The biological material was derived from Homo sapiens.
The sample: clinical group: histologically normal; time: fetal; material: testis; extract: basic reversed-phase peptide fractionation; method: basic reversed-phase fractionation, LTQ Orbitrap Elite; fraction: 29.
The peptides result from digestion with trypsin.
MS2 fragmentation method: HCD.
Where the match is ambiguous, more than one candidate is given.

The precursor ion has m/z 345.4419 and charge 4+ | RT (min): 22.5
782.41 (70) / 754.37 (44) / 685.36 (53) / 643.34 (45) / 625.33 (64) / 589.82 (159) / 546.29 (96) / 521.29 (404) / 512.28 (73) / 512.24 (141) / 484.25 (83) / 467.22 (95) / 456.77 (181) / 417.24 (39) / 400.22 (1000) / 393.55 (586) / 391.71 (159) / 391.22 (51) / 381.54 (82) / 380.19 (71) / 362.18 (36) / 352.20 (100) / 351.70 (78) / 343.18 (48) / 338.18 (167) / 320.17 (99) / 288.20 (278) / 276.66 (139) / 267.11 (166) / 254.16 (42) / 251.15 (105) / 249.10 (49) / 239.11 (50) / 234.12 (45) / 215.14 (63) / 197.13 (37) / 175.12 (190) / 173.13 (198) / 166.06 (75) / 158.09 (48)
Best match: SIHEIPREELR (high)
Modifications: none
Formula: C59H99N19O19
Theoretical neutral mass: 1377.7365 Da
Intensity explained: 87%
Backbone bonds with an ion: 9 of 10
Protein: Nuclear receptor corepressor 2 (NCOR2, Q9Y618)
Location: 1424-1434
Observed mass: 1377.738 Da
Order not fixed by the main ion series: S1-I2
Peak annotations: y6^2 at 400.22 | y9^3 at 393.55 | y8^2 at 521.29 | y2 at 288.20 | a2 at 173.13 | y1 at 175.12 | y7^2 at 456.77 | b3 at 338.18 | int(HE) at 267.11 | y6-NH3^2 at 391.71 | y9^2 at 589.82 | int(PREE) at 512.24 | int(IH) at 251.15 | b3-H2O at 320.17 | y4 at 546.29 | b4 at 467.22 | y5^2 at 351.70 | y8-H2O^2 at 512.28 | int(IHE) at 380.19 | y6-NH3 at 782.41 | int(PREEL) at 625.33 | y5-NH3 at 685.36 | y6-H2O^2 at 391.22 | int(HE-CO) at 239.11 | int(HE-H2O) at 249.10 | y1-NH3 at 158.09 | y5-NH3^2 at 343.18 | int(PR) at 254.16 | y3 at 417.24 | int(IHE-H2O) at 362.18